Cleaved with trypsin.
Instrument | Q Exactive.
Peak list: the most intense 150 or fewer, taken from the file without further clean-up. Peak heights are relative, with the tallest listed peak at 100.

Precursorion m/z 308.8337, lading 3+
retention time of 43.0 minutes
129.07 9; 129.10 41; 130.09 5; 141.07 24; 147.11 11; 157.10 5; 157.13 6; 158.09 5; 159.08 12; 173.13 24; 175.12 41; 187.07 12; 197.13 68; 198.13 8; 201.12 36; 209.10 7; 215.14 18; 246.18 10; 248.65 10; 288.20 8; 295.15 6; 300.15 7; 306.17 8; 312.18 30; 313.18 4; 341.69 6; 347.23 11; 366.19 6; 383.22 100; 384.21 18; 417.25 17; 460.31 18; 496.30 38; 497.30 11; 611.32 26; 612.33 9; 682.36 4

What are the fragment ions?
175.12: y1
312.18: y2
383.22: y3
496.30: y4
248.65: y4++
611.32: y5
306.17: y5++
682.36: y6
341.69: y6++
158.09: y1-NH3
295.15: y2-NH3
366.19: y3-NH3
215.14: a2
159.08: internal AD-CO
187.07: internal AD
209.10: internal AH
313.18: y2 isotope
497.30: y4 isotope
612.33: y5 isotope

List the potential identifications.
ELADIAHR (prob. 0.99)

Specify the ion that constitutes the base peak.
That peak, m/z 383.22, is y3: the last 3 residues (AHR), charge 1+.

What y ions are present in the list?
y1, y2, y3, y4, y5 and y6.

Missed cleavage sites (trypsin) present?
Count: 0.

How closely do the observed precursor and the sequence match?
Compared with the calculated m/z (308.8348), the error amounts to -3.5 ppm.